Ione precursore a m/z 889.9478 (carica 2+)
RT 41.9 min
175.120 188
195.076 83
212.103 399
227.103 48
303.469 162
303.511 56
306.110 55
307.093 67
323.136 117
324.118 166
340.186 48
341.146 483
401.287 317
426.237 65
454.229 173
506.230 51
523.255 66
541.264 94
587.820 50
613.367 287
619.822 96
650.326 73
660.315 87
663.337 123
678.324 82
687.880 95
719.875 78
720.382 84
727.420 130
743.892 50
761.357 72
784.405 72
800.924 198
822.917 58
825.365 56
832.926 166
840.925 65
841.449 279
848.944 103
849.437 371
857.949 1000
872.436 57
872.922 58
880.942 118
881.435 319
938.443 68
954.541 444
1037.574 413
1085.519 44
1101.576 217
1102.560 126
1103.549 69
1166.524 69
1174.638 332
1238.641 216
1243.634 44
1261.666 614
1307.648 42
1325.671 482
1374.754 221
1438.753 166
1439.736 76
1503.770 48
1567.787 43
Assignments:
175.12,y(1)
195.08,b(2)-17
212.10,b(2)
227.10,internal PE
323.14,b(3)-18
324.12,b(3)-17
340.19,internal PEI
341.15,b(3)
401.29,y(3)
426.24,a(4)
454.23,b(4)
523.26,b(5)-18
541.26,b(5)
587.82,y(10)-64(2+)
613.37,y(5)
619.82,y(10)(2+)
650.33,a(6)
660.32,b(6)-18
663.34,y(11)(2+)
678.32,b(6)
687.88,y(12)-64(2+)
719.88,y(12)(2+)
720.38,y(12)(2+)+i
727.42,y(6)
761.36,b(7)-64
784.41,y(13)(2+)
800.92,y(14)-64(2+)
825.37,b(7)
832.93,y(14)(2+)
841.45,y(7)
857.95,parent-64(2+)
880.94,parent-18(2+)
881.44,parent-17(2+)
938.44,b(8)
954.54,y(8)
1037.57,y(9)-64
1101.58,y(9)
1166.52,b(10)
1174.64,y(10)-64
1238.64,y(10)
1261.67,y(11)-64
1307.65,y(11)-18
1325.67,y(11)
1374.75,y(12)-64
1438.75,y(12)
1567.79,y(13)
Rank 1: NPEISHM(ox)LNNPDLLR
Probability correct: 99%
Explained intensity: 85%
Backbone bonds with an ion: 12 of 14
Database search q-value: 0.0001
Organism: Drosophila melanogaster
Precursor neutral mass: 1777.881 Da
Order not shown by the fragments: P11-D12

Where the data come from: Sample source (organism): Drosophila melanogaster. Experimental condition: material: cultured cells; medium: Schneider's Drosophila medium; time: 48 h. Protease: trypsin. Acquired on Q Exactive HF with HCD.